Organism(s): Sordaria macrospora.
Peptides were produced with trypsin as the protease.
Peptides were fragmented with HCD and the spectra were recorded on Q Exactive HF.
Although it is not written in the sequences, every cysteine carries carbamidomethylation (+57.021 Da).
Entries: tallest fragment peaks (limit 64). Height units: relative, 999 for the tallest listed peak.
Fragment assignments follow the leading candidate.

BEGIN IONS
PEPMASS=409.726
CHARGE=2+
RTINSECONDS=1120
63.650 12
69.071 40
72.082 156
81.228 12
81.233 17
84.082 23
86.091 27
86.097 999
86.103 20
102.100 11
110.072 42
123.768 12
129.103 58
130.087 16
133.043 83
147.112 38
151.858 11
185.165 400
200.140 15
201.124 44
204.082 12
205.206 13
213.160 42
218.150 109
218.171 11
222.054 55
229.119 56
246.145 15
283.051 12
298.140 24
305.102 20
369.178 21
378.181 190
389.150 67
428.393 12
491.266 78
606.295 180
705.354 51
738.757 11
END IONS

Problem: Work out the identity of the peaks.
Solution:
m/z 147.112: y1 +K
m/z 218.150: y2 +A
m/z 378.181: y3 +C
m/z 491.266: y4 +I
m/z 606.295: y5 +D
m/z 705.354: y6 +V
m/z 213.160: b2 +IV
m/z 129.103: y1-H2O
m/z 130.087: y1-NH3
m/z 200.140: y2-H2O
m/z 201.124: y2-NH3
m/z 185.165: a2
m/z 229.119: internal DI
m/z 389.150: internal DIC
m/z 72.082: imm V
m/z 84.082: imm K-NH3
m/z 86.097: imm L/I
m/z 133.043: imm C(cam)

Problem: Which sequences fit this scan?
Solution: IVDICAK, 0.99